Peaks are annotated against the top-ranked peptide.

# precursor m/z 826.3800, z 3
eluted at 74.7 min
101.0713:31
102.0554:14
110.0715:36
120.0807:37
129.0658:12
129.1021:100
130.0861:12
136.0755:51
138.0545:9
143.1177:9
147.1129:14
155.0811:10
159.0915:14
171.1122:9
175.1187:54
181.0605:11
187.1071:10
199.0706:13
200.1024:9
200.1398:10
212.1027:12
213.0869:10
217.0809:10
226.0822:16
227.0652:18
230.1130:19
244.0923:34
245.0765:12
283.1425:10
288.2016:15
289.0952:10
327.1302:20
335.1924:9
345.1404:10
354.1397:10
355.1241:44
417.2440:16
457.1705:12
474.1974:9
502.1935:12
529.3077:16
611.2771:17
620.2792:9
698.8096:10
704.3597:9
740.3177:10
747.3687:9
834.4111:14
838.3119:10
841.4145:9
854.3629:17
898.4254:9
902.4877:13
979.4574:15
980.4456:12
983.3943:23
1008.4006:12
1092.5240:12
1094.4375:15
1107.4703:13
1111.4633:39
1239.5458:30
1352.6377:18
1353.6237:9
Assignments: 101.07 [a1] | 102.06 [Imm-E] | 120.08 [Imm-F] | 136.08 [Imm-Y] | 175.12 [y1] | 199.07 [DT-18 internal] | 212.10 [TQ-18 internal] | 217.08 [DT internal] | 226.08 [b2-18] | 227.07 [b2-17] | 230.11 [TQ internal] | 244.09 [b2] | 327.13 [DTQ-18 internal] | 345.14 [DTQ internal] | 354.14 [b3-18] | 355.12 [b3-17] | 502.19 [b4-17] | 611.28 [y5] | 620.28 [y10^2] | 740.32 [y6] | 854.36 [y7] | 898.43 [y15^2] | 1008.40 [b8-18] | 1094.44 [y9-17] | 1107.47 [b9-18] | 1111.46 [y9] | 1352.64 [y11]
Leading candidate: QN[+0.9840]QFYDTQVIKQENESGYER (prob. 95%)
Modifications: deamidation on N2 | Calculated mass: 2476.1143 Da | Backbone bonds with an ion: 9 of 19 | Protein's organism: Homo sapiens | Observed mass: 2476.118 Da | Residues the ladder does not order: Q1-N2, Q3-Y5, D6-V9, Q12-E13, S16-E19

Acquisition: Species of origin: Homo sapiens. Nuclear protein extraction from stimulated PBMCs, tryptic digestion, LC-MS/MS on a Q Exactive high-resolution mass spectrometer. Sample details: material: peripheral blood mononuclear cells; treatment: inflammatory stimulation; extract: nuclear proteins; method: Q Exactive LC-MS/MS. The digestion used trypsin. Method used for fragmentation: HCD.